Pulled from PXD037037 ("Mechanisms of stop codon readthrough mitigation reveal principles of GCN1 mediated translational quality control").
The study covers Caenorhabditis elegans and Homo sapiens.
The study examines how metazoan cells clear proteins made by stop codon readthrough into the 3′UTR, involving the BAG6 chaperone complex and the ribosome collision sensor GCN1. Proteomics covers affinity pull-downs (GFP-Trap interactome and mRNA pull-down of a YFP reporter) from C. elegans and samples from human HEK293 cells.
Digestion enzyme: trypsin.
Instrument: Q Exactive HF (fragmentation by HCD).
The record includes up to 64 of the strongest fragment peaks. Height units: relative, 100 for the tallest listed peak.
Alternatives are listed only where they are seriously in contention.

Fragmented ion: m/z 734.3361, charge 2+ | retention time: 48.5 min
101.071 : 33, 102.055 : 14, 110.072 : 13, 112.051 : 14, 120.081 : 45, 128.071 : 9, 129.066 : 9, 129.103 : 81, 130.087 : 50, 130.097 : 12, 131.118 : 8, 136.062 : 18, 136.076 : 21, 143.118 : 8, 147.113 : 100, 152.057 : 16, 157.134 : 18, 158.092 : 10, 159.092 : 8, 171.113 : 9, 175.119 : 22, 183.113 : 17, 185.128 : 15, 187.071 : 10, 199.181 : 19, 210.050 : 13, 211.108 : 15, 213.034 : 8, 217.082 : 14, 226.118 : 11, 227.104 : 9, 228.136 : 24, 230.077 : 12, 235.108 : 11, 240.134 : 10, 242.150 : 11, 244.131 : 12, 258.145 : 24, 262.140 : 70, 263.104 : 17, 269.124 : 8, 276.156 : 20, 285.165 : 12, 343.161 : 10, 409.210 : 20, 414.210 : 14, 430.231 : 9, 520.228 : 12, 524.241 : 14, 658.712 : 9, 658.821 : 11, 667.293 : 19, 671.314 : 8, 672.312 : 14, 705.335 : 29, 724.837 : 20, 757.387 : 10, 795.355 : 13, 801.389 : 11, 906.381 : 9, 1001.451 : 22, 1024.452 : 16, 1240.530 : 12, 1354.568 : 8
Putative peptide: LNDTTQQFEDEK
Assignment confidence: 99%
Monoisotopic mass: 1466.6525 Da; Mass error: +3.5 ppm; Intensity explained: 44%; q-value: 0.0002; Protein: Myosin-11 (nmy-1, Q20641); Location: 1845-1856; Taxon: Caenorhabditis elegans; Observed mass: 1466.658 Da; Residues whose order the peaks leave open: T5-Q6, E9-D10
Labelled peaks:
y1 147.11
y2 276.16
y4 520.23
y5 667.29
y6 795.36
y8 1024.45
y10 1240.53
y11 1354.57
b2 228.14
b3 343.16
b7 801.39
y1-H2O 129.10
y1-NH3 130.09
y2-H2O 258.15
y7-NH3 906.38
b2-NH3 211.11
imm(Q) 101.07
imm(E) 102.06
imm(F) 120.08